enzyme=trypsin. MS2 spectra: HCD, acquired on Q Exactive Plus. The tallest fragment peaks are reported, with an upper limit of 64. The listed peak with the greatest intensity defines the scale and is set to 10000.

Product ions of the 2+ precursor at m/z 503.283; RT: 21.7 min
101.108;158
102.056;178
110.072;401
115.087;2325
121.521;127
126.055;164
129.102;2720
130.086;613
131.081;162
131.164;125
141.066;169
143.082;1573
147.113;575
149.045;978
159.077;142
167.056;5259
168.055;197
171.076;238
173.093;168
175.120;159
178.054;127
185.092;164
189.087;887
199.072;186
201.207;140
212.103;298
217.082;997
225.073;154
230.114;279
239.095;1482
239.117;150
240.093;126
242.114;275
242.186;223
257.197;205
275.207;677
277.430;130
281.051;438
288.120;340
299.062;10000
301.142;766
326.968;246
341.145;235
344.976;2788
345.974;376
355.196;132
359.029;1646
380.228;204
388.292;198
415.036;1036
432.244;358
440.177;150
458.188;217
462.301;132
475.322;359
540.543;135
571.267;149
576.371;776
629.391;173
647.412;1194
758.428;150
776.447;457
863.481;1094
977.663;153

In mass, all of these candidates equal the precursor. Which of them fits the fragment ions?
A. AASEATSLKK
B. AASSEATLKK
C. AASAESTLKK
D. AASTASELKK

Option A: AASEATSLKK. b and y ions matched to peaks: 11 for A, 8 for B, 9 for C and 8 for D.

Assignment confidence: 99%
Assignments: 101.108 = immonium K, 102.056 = immonium E, 115.087 = a2, 129.102 = y1-18, 130.086 = y1-17, 143.082 = b2, 147.113 = y1, 212.103 = b3-18, 230.114 = b3, 257.197 = y2-18, 275.207 = y2, 288.120 = int ASE, 341.145 = b4-18, 388.292 = y3, 432.244 = y8^2, 475.322 = y4, 576.371 = y5, 629.391 = y6-18, 647.412 = y6, 776.447 = y7, 863.481 = y8